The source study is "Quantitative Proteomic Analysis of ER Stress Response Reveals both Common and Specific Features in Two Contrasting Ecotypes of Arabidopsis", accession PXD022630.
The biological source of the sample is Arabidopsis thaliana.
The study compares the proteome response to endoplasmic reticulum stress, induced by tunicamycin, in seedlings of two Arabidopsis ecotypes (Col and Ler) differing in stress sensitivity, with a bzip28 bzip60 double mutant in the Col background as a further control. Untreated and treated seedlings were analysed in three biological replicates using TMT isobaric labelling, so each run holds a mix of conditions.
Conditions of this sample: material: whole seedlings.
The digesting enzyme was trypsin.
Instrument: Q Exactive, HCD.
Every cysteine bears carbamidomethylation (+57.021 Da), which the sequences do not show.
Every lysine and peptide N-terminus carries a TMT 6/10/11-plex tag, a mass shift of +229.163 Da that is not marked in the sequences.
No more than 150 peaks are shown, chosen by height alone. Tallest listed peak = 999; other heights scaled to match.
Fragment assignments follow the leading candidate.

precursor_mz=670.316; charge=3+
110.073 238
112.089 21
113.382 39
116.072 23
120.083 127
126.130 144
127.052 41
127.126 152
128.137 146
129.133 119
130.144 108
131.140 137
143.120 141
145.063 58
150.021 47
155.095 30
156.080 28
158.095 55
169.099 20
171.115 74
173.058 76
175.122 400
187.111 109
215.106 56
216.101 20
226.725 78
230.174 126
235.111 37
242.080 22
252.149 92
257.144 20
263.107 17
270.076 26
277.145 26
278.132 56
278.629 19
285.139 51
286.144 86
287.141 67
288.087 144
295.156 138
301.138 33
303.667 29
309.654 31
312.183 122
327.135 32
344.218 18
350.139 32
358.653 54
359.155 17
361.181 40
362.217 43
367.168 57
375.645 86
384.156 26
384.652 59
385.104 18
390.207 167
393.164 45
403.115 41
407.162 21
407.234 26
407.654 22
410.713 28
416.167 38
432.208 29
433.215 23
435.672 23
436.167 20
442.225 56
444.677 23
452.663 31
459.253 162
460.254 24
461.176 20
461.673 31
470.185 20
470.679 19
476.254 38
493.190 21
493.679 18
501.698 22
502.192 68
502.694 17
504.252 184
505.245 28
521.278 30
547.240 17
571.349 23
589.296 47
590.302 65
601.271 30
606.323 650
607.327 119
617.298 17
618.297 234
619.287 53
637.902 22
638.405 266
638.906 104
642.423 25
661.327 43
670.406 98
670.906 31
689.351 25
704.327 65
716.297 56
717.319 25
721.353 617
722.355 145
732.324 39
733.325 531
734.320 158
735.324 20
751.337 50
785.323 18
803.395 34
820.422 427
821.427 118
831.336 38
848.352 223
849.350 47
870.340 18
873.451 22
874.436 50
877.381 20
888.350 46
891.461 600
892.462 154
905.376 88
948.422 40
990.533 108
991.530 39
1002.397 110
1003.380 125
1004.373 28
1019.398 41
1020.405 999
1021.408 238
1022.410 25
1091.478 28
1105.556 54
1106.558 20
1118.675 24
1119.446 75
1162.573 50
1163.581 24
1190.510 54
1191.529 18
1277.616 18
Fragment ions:
y1 +R	175.122
y2 +H	312.183
y3 +F	459.253
y4 +F	606.323
y4^2+	303.667
y5 +D	721.353
y5^2+	361.181
y6 +V	820.422
y6^2+	410.713
y7 +A	891.461
y8 +V	990.533
y9 +D	1105.556
y10 +G	1162.573
b1 +C	390.207
b2 +N	504.252
b3 +N	618.297
b4 +D	733.325
y1-NH3	158.095
y2-NH3	295.156
y3-NH3	442.225
y4-NH3	589.296
y5-NH3	704.327
y6-NH3	803.395
y7-H2O	873.451
y7-NH3	874.436
b3-NH3	601.271
b4-NH3	716.297
b7-NH3	1002.397
a2	476.254
a3	590.302
int. VA-CO	143.120
int. GD-CO	145.063
int. VA	171.115
int. GD	173.058
int. DV-CO	187.111
int. DV	215.106
int. DF-CO	235.111
int. FH-CO	257.144
int. DF	263.107
int. FH	285.139
int. DVA	286.144
int. FFH	432.208
int. AVDF	433.215
int. DFFH	547.240
imm(H)	110.073
imm(R-NH3)	112.089
imm(F)	120.083
whole tag	230.174
tag reporter	126.130
tag reporter	127.126
tag reporter	128.137
tag reporter	129.133
tag reporter	130.144
tag reporter	131.140
y3 isotope	460.254
y4 isotope	607.327
y5 isotope	722.355
b4 isotope	734.320
b4 2nd isotope	735.324
y6 isotope	821.427
y7 isotope	892.462
y8 isotope	991.530
y9 isotope	1106.558
y10 isotope	1163.581
Call: CNNDNGDVAVDFFHR
Assignment confidence: high, 99%
Elemental formula: C82[13C]4H126N25[15N]O28S | Explained intensity: 62% | Bonds covered: 14 of 14